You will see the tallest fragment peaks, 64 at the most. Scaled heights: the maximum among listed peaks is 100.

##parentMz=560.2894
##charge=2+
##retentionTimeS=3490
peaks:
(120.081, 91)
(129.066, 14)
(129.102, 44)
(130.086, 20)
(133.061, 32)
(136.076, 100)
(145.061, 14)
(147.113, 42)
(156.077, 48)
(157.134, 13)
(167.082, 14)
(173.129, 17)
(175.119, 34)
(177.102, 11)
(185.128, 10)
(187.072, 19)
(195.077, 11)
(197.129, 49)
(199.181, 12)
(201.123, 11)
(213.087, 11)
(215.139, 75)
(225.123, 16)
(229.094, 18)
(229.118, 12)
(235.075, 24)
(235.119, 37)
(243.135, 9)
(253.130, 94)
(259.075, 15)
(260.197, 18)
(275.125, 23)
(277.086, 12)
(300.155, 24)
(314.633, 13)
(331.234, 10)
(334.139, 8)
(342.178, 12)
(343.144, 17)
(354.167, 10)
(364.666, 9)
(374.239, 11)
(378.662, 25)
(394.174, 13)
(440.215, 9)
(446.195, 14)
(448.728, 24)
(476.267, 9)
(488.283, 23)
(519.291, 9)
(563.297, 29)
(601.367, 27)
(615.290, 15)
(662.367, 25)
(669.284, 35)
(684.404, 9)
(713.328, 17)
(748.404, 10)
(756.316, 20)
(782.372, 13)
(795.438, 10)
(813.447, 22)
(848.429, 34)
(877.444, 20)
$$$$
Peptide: EIEM(ox)LNNLK
Est. probability: 99%
Chemical formula: C47H82N12O17S | Calculated mass: 1118.5642 Da | Bonds covered: 7 of 8 | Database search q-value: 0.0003 | Measured neutral mass: 1118.564 Da | Order taken from the database: E1-I2
Marked peaks:
129.102,y1-H2O
130.086,y1-NH3
147.113,y1
215.139,a2
225.123,b2-H2O
243.135,b2
260.197,y2
354.167,b3-H2O
374.239,y3
488.283,y4
601.367,y5
684.404,y6-CH4SO
748.404,y6
813.447,y7-CH4SO
877.444,y7
Probable second peptide in the scan: SGEGEVSGLMR, charge 2, m/z 561.26; its peaks: b2 145.061, y1 175.119, y4 476.267, y5 563.297, y6 662.367, y8 848.429

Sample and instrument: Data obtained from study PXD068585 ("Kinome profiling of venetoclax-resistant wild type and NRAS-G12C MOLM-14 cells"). Sampled organism(s): Homo sapiens. The proteins had been digested by trypsin. Precursors were fragmented using HCD; instrument: Q Exactive HF.